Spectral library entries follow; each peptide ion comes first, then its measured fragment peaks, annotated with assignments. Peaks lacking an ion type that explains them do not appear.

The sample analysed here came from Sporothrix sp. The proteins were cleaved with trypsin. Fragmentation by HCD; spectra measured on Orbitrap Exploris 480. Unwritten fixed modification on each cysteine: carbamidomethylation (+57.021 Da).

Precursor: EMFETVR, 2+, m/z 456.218
120.081 1.000 (immonium F)
158.092 0.204 (y1-NH3)
175.119 0.739 (y1)
233.096 0.134 (a2)
375.236 0.156 (y3)
504.277 0.173 (y4)
651.344 0.226 (y5)
Confidence: 95%

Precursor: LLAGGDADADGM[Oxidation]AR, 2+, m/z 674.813
175.119 0.314 (y1)
199.181 1.000 (a2)
227.176 0.591 (b2)
301.114 0.161 (AGGD internal)
386.212 0.155 (y4-CH4SO)
450.213 0.249 (y4)
565.238 0.164 (y5)
572.277 0.150 (y6-CH4SO)
636.277 0.231 (y6)
687.307 0.138 (y7-CH4SO)
751.304 0.248 (y7)
822.342 0.242 (y8)
987.414 0.327 (y11-CH4SO)
1051.408 0.274 (y11)
1058.450 0.547 (y12-CH4SO)
1122.447 0.428 (y12)
Confidence: 99%

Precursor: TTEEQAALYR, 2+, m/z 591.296
136.076 0.336 (immonium Y)
158.093 0.132 (y1-NH3)
175.105 0.180 (a2)
175.122 0.988 (y1)
185.092 0.606 (b2-H2O)
203.103 0.595 (b2)
314.134 0.147 (b3-H2O)
338.183 0.228 (y2)
451.269 0.196 (y3)
522.308 0.400 (y4)
593.343 0.625 (y5)
721.401 0.622 (y6)
833.406 0.327 (y7-NH3)
850.442 0.839 (y7)
961.476 0.150 (y8-H2O)
979.486 1.000 (y8)
Confidence: 99%